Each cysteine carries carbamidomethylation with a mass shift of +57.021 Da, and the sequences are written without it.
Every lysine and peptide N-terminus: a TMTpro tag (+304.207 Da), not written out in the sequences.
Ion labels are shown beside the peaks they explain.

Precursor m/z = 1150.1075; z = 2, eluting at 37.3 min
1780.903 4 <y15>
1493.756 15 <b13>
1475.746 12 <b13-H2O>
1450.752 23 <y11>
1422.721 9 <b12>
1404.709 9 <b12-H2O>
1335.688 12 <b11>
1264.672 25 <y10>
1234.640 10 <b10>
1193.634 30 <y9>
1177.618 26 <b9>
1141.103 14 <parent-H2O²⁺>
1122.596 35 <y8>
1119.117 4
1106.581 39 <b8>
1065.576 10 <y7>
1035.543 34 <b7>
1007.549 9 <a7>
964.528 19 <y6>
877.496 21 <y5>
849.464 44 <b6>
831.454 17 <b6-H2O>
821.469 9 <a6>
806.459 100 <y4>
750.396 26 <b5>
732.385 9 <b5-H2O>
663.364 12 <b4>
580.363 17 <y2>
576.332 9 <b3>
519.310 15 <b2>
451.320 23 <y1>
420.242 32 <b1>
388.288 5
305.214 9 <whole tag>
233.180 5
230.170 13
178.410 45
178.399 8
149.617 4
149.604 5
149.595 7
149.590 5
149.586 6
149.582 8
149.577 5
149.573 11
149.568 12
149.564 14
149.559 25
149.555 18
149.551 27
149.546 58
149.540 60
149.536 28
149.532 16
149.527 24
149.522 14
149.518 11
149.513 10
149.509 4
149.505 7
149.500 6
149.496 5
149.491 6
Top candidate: DVGSSVWAAGTSAPEEK
Posterior probability: 99%
Mods: only the fixed ones
Explained intensity: 59%
Bond coverage: 15 of 16
Protein match: Serine/threonine-protein phosphatase 6 regulatory subunit 2 (PPP6R2, O75170)
Species: Homo sapiens
Neutral mass: 2298.200 Da
Order taken from the database: P14-E15

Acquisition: The biological material was derived from Homo sapiens. Recorded for this sample: strain: HCT116; material: cell lysate; extract: soluble fraction after 48-58 °C heat gradient; multiplexed treatments: water control, O-acetyl-ADP-ribose, ADP-ribose, nicotinamide, NAD, AMP (1 mM each). Proteins were subjected to digestion with trypsin. Fragmentation: HCD; instrument: Orbitrap Fusion Lumos.